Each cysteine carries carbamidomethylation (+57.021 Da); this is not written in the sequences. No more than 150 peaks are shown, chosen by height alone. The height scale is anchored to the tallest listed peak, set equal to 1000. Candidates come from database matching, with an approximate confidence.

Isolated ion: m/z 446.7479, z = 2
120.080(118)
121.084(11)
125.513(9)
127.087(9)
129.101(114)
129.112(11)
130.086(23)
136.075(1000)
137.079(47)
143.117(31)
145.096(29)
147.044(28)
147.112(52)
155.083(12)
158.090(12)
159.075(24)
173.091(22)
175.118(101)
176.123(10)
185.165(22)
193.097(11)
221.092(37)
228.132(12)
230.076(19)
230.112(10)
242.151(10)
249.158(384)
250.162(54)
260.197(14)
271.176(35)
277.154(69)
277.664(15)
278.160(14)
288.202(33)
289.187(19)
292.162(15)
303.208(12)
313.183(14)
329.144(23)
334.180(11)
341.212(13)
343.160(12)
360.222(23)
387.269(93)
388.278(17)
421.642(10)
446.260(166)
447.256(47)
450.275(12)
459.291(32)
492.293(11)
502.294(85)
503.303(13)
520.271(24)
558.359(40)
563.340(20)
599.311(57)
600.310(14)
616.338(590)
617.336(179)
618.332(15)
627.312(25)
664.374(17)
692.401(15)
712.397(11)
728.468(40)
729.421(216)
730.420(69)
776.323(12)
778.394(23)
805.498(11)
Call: YLNDVIR (confidence 0.99)
Modified residues: none; Precursor error: -0.2 ppm; Matched intensity: 72%; Bonds covered: 6 of 6; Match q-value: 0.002; Protein: Chromo domain-containing protein (cec-6, Q22430); Location: 667-673; Species: Caenorhabditis elegans; Neutral mass: 891.481 Da; Order not shown by the fragments: none
Fragment matches:
| m/z | ion |
|---|---|
| 175.118 | y1+ |
| 288.202 | y2+ |
| 387.269 | y3+ |
| 502.294 | y4+ |
| 616.338 | y5+ |
| 729.421 | y6+ |
| 277.154 | b2+ |
| 158.090 | y1-NH3+ |
| 271.176 | y2-NH3+ |
| 599.311 | y5-NH3+ |
| 712.397 | y6-NH3+ |
| 249.158 | a2+ |
| 228.132 | int(LN) |
| 230.076 | int(ND) |
| 329.144 | int(NDV) |
| 343.160 | int(LND) |
| 129.112 | imm(R) |
| 136.075 | imm(Y) |
| 137.079 | imm(Y) 13C |
| 176.123 | y1+ 13C |
| 250.162 | a2+ 13C |
| 278.160 | b2+ 13C |
| 503.303 | y4+ 13C |
| 600.310 | y5-NH3+ 13C |
| 617.336 | y5+ 13C |
| 730.420 | y6+ 13C |

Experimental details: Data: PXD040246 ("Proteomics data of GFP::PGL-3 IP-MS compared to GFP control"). Sample origin: Caenorhabditis elegans. Conditions of this sample: material: embryos; treatment: heat stress (26 °C); extract: GFP-Trap immunoprecipitation. Digest: trypsin. The peptide ions were fragmented by HCD; the mass spectrometer was Orbitrap Exploris 480.